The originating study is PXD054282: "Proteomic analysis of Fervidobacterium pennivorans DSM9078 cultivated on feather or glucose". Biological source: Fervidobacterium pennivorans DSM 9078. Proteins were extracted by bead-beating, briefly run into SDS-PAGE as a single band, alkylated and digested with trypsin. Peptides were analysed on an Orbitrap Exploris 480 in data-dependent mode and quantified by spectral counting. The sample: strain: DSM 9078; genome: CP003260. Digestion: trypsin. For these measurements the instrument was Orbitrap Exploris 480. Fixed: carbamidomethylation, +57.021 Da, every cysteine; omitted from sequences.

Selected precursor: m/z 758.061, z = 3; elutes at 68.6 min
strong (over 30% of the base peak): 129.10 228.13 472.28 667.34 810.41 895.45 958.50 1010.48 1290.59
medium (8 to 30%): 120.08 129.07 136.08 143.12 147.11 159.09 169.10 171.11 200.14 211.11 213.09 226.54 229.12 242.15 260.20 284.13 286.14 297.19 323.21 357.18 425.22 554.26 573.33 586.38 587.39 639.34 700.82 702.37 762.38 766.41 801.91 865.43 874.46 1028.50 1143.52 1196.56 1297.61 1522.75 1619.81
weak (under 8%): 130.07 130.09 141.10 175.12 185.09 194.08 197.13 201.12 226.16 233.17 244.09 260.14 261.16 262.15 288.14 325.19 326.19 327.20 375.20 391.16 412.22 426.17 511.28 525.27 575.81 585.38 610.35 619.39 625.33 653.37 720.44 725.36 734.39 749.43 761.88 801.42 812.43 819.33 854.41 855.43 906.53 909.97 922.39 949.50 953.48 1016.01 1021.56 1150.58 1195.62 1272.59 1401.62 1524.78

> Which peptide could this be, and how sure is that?
1. AGLDPAKPPKTWDEVLEYSR (99%)

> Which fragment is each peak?
b2 129.07, imm. Y 136.08, internal PA-CO 141.10, internal GL-CO 143.12, imm. W 159.09, internal PA 169.10, internal GL 171.11, y1 175.12, internal DP-CO 185.09, internal AK 200.14, internal LD-CO 201.12, internal DP 213.09, internal KP 226.16, internal LD 229.12, b3 242.15, internal TW-CO 260.14, y2 262.15, internal DPA 284.13, internal GLD 286.14, internal TW 288.14, internal PAK 297.19, internal KPP 323.21, b4 357.18, y3 425.22, b6 525.27, y4 554.26, internal PAKPPK 619.39, y5 667.34, internal PPKTWD 725.36, y12++ 761.88, y12++ iso1 762.38, y6 766.41, y13++ 810.41, y14++ 874.46, y7 895.45, y15++ 909.97, y16-H2O++ 949.50, y16++ 958.50, y8 1010.48, y17++ 1016.01, y9 1196.56, y10 1297.61, y12 1522.75, y13 1619.81